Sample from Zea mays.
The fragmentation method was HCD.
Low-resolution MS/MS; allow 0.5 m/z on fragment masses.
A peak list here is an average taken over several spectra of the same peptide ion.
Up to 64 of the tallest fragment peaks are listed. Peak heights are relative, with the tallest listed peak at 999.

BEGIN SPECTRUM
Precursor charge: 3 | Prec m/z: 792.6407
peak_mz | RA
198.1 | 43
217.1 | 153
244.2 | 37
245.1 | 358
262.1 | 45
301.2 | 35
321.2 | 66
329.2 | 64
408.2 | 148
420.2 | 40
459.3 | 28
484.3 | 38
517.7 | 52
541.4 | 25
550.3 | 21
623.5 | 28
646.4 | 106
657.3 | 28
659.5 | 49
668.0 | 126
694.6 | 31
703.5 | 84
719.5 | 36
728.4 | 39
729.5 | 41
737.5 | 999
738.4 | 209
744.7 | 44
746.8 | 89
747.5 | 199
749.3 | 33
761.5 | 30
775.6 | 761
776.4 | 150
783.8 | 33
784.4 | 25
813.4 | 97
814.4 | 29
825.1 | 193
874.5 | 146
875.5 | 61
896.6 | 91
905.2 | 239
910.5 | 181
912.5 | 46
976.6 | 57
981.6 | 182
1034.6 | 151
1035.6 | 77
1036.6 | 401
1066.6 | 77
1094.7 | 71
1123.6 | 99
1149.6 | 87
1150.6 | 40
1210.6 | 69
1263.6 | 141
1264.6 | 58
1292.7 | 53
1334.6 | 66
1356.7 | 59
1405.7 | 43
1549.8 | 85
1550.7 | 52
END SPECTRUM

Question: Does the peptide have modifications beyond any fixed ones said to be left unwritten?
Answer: Yes. Modification list: carbamidomethylation on C4, carbamidomethylation on C5 and carbamidomethylation on C13.

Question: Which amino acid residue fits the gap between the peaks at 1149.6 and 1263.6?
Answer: Here the gap is 114.0, a match for asparagine (N) with its residue mass of 114.0.

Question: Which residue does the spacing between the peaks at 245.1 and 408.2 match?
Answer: The gap amounts to 163.1; the matching residue is tyrosine (Y) at residue mass 163.1.

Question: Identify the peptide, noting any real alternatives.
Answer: DEYC[Carbamidomethyl]C[Carbamidomethyl]VGSAANDC[Carbamidomethyl]HPTNYSR
ID confidence: very high
Competing matches: nothing close

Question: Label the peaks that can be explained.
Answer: 217.1 is a2, 244.2 is y2-H2O, 245.1 is b2, 262.1 is y2, 408.2 is b3, 550.3 is b4-H2O, 668.0 is y11++, 703.5 is y12++, 719.5 is y6-H2O, 728.4 is b5, 737.5 is y6, 738.4 is y6 isotope, 746.8 is y13++, 775.6 is y14++, 825.1 is y15++, 874.5 is y7, 875.5 is y7 isotope, 905.2 is y16++, 910.5 is b16-H2O++, 1034.6 is y8, 1035.6 is y8 isotope, 1066.6 is y18++, 1149.6 is y9, 1150.6 is y9 isotope, 1263.6 is y10, 1264.6 is y10 isotope, 1334.6 is y11, 1405.7 is y12, 1549.8 is y14, 1550.7 is y14 isotope

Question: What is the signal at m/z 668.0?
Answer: The ion at m/z 668.0 is y11++, corresponding to the last 11 residues (ANDCHPTNYSR), charge 2+.

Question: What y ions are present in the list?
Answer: y2, y6, y7, y8, y9, y10, y11, y12, y13, y14, y15, y16 and y18.